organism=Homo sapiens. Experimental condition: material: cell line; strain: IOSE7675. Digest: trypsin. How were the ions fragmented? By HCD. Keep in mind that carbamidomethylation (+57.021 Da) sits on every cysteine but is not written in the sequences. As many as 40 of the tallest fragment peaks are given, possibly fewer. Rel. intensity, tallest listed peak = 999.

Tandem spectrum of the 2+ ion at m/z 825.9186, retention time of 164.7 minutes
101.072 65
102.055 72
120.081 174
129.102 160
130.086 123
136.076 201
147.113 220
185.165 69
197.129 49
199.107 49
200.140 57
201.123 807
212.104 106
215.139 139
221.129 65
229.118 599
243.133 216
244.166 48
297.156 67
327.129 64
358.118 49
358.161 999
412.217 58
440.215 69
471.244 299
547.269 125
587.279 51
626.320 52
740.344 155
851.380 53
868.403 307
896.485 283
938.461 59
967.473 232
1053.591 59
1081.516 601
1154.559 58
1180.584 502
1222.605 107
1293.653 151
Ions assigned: b3 at 358.161 | a2 at 201.123 | y9 at 1081.516 | b2 at 229.118 | y10 at 1180.584 | y7 at 868.403 | b4 at 471.244 | y8 at 967.473 | y1 at 147.113 | internal IE at 243.133 | immonium Y at 136.076 | y1-H2O at 129.102 | y6 at 740.344 | internal IE-CO at 215.139 | y1-NH3 at 130.086 | immonium E at 102.055 | immonium Q at 101.072 | y7-NH3 at 851.380
Peptide call: DIEIVNVQDSEYVK
Confidence: 99%
Runners-up: nothing close
Modifications: none
Molecular formula: C72H115N17O27
Precursor mass error: +4.7 ppm
Bond coverage: 8 of 13
Precursor neutral mass: 1649.823 Da
Order not shown by the fragments: D1-I2, D9-V13